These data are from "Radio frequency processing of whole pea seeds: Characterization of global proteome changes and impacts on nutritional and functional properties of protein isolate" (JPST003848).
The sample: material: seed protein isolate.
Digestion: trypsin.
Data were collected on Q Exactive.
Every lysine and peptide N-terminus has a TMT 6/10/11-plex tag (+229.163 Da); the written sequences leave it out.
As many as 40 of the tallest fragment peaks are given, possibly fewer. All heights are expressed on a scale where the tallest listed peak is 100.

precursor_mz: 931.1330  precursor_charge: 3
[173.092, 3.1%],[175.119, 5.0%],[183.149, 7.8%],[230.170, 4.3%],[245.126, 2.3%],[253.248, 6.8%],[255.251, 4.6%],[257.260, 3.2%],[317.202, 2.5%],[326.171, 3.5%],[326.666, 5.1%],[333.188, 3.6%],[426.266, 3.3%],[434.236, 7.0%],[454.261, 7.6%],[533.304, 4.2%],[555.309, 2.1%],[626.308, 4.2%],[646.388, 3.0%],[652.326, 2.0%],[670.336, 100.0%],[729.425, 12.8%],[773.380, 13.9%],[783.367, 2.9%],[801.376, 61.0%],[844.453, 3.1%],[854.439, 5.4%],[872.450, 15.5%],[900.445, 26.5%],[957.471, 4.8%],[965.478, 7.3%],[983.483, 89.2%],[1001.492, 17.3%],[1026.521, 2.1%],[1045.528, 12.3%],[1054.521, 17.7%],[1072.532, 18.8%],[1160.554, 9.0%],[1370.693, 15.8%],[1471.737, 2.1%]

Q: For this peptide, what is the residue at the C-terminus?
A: Arginine, written R.

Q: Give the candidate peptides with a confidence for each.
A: SHTDMVTAIATPIDNSDM[Oxidation]IVTASR
Confidence: 99%
Could also be: none

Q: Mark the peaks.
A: 173.09 = int TA, 175.12 = y1, 230.17 = intact tag, 245.13 = y2-NH3, 317.20 = b1, 326.17 = int PID, 326.67 = b4-H2O++, 333.19 = y3, 426.27 = a2, 434.24 = y4, 454.26 = b2, 533.30 = y5, 555.31 = b3, 646.39 = y6, 652.33 = b4-H2O, 670.34 = b4, 729.43 = y7-CH4SO, 773.38 = a5, 783.37 = b5-H2O, 801.38 = b5, 844.45 = y8-CH4SO, 872.45 = a6, 900.45 = b6, 983.48 = b7-H2O, 1001.49 = b7, 1045.53 = y10-CH4SO, 1054.52 = b8-H2O, 1072.53 = b8, 1160.55 = y22-H2O++, 1370.69 = y13-CH4SO, 1471.74 = y14-CH4SO

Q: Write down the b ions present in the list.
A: b1, b2, b3, b4, b5, b6, b7 and b8.

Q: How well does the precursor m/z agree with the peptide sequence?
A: Theory gives m/z 931.1316; the error is then +1.5 ppm.